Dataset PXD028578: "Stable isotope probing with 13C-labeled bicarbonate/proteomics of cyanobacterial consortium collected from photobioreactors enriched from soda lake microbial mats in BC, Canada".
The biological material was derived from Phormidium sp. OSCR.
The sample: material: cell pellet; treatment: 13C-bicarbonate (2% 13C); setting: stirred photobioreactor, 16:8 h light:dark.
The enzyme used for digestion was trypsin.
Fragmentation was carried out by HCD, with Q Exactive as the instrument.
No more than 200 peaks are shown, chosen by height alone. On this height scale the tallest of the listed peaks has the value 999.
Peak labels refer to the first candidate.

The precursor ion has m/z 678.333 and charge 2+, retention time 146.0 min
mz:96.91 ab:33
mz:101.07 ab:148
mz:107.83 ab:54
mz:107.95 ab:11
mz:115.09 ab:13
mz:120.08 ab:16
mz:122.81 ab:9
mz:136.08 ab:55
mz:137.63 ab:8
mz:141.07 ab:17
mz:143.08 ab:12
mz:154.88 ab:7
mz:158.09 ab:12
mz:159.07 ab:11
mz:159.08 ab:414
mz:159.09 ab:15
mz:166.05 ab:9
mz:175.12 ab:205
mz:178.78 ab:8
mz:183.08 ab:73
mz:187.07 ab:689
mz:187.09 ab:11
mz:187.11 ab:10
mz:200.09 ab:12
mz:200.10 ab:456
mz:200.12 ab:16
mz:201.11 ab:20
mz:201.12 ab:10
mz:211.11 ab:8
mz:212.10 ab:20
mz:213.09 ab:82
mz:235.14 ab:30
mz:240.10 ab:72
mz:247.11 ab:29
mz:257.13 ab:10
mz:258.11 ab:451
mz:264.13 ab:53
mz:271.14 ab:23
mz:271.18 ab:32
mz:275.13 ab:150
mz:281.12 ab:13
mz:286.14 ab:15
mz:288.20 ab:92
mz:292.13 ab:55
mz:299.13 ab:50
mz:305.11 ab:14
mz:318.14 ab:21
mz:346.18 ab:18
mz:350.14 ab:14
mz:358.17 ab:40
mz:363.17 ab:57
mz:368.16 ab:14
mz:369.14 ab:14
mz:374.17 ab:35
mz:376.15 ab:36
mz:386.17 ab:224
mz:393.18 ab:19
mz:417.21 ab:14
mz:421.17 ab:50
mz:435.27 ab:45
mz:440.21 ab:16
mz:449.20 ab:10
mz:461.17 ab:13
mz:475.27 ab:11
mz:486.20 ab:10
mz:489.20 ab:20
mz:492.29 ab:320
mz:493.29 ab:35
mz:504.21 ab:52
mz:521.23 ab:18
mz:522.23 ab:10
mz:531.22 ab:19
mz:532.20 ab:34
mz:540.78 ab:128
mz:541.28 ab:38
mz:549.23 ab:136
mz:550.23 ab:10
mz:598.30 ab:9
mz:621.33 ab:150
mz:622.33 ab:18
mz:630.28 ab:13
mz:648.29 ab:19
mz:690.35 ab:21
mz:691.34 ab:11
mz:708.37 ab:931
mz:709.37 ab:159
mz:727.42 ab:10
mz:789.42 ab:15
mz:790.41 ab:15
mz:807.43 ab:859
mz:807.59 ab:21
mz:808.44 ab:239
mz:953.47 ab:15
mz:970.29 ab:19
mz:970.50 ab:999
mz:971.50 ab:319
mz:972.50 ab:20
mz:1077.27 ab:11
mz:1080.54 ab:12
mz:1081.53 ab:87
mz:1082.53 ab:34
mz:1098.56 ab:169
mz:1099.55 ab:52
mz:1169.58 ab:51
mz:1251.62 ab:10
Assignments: 101.07 = immonium Q, 115.09 = internal AA-CO, 120.08 = immonium F, 136.08 = immonium Y, 143.08 = internal AA, 158.09 = y1-NH3, 159.08 = a2, 175.12 = y1, 187.07 = b2, 187.11 = internal VS, 200.10 = internal AQ, 201.11 = internal AQ 13C, 240.10 = b3-H2O, 258.11 = b3, 264.13 = internal QY-CO, 271.18 = y2-NH3, 288.20 = y2, 292.13 = internal QY, 346.18 = y6-NH3++, 358.17 = a4, 363.17 = internal AQY, 368.16 = b4-H2O, 369.14 = b4-NH3, 386.17 = b4, 421.17 = internal SEGF, 435.27 = y3, 492.29 = y4, 493.29 = y4 13C, 521.23 = a5, 531.22 = b5-H2O, 532.20 = b5-NH3, 540.78 = y9-H2O++, 541.28 = y9-H2O++ 13C, 549.23 = b5, 550.23 = b5 13C, 621.33 = y5, 630.28 = b6-H2O, 648.29 = b6, 690.35 = y6-H2O, 691.34 = y6-NH3, 708.37 = y6, 709.37 = y6 13C, 789.42 = y7-H2O, 790.41 = y7-NH3, 807.43 = y7, 808.44 = y7 13C, 953.47 = y8-NH3, 970.50 = y8, 971.50 = y8 13C, 972.50 = y8 13C2, 1080.54 = y9-H2O, 1081.53 = y9-NH3, 1082.53 = y9-NH3 13C, 1098.56 = y9
Shortlist:
1) DAAQYVSEGFLR, 0.99
Modifications: none | Monoisotopic mass: 1354.6517 Da | Explained intensity: 87% | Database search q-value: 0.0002